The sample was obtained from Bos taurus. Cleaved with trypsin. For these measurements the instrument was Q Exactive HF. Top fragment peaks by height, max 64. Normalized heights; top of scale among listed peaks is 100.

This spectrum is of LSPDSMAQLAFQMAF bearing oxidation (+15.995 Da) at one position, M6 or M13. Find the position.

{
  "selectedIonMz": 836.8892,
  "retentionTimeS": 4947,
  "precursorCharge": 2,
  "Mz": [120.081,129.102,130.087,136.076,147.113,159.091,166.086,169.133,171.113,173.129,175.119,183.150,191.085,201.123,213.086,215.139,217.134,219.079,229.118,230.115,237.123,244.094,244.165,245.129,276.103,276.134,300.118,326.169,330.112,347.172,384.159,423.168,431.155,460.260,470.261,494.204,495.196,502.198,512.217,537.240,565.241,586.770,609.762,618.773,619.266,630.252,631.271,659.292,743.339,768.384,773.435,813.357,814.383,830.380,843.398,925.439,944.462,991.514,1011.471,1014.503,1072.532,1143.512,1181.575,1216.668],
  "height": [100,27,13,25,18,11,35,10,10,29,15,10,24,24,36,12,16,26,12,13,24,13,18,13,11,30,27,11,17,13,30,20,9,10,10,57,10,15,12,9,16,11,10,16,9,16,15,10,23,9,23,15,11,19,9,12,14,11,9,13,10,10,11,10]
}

Site = M13; peptide = LSPDSMAQLAFQM[Oxidation]AF. Fits M13, not M6: y3 at 384.159, b6 at 631.271 and b8 at 830.380.

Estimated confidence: 99%
Matched peaks:
mz,ion
120.081,immonium F
166.086,y1
173.129,a2
201.123,b2
237.123,y2
300.118,int(SPD)
347.172,int(AFQ)
384.159,y3
423.168,int(FQM[Oxidation])
494.204,y4-H2O
495.196,y4-NH3
502.198,int(PDSMA)
512.217,y4
630.252,int(PDSMAQ)
631.271,b6
659.292,y5
813.357,b8-NH3
830.380,b8
843.398,y7
925.439,b9-H2O
1014.503,b10